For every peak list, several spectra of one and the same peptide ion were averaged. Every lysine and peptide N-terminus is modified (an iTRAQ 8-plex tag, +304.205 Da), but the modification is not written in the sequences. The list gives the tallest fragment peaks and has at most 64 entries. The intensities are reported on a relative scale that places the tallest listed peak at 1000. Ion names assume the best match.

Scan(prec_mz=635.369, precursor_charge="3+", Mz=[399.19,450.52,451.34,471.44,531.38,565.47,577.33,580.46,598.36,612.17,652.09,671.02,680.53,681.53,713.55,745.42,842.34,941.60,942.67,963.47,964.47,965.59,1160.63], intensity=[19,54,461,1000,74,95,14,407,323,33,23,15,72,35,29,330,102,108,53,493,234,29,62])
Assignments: {"451.34": "y_1 +K", "598.36": "y_2 +F", "745.42": "y_3 +F", "941.60": "y_5 +PV", "471.44": "y_5^2+", "565.47": "b_2 +LF", "680.53": "b_3 +D", "963.47": "b_5 +PW", "580.46": "b_7^2+ +PV", "681.53": "b_3 isotope", "942.67": "y_5 isotope", "964.47": "b_5 isotope"}
Matches:
* LFDPWPVFFK 99%
PTMs: only the fixed ones | Theoretical neutral mass: 1903.0858 Da | Intensity explained: 89% | Source protein: ATP synthase small subunit 6-A, mitochondrial (ATP6, P0DO44) | Residues: 3-12 | Species: Arabidopsis thaliana

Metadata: The analysed material came from Arabidopsis thaliana. Fragmentation type: CID. MS2 resolution: low (0.5 m/z tolerance).